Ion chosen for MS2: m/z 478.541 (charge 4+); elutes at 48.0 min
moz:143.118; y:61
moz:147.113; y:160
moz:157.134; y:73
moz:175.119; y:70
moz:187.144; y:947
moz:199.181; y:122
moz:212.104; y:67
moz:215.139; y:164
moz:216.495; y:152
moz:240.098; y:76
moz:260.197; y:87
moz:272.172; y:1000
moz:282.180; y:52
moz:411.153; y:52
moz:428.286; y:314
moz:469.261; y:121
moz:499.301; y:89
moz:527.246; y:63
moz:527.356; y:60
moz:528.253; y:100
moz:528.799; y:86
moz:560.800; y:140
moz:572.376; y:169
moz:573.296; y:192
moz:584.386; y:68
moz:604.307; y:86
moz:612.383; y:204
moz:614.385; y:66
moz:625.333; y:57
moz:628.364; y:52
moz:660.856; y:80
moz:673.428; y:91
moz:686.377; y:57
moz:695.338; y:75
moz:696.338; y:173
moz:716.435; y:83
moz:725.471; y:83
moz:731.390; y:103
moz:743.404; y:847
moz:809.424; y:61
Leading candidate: QRITILQNASITPIKSK
Chance of being right: 90%
Alternative assignments: none close
Modifications: none; Elemental formula: C84H151N25O25; Theoretical neutral mass: 1910.1313 Da; Explained intensity: 13%; Bonds covered: 6 of 16; Protein match: Filamin A-interacting protein 1-like (Filip1l, Q6P6L0); Position in protein: 942-958; Order taken from the database: Q1-T4, Q7-I11, P13-S16
Fragment matches: y1 = 147.113 | b4 = 499.301 | y5 = 572.376 | a5 = 584.386 | b5 = 612.383 | y6 = 673.428 | b6 = 725.471

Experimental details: The origin of the sample is Mus musculus. Experimental condition: strain: NRAS-mutated mouse melanoma cells; material: cultured melanoma cells; medium: HAM F-12 with 10% fetal bovine serum; extract: anti-ARAF immunoprecipitation, on-bead tryptic digest. The protease used was trypsin. Fragmentation by HCD; spectra measured on Q Exactive HF-X.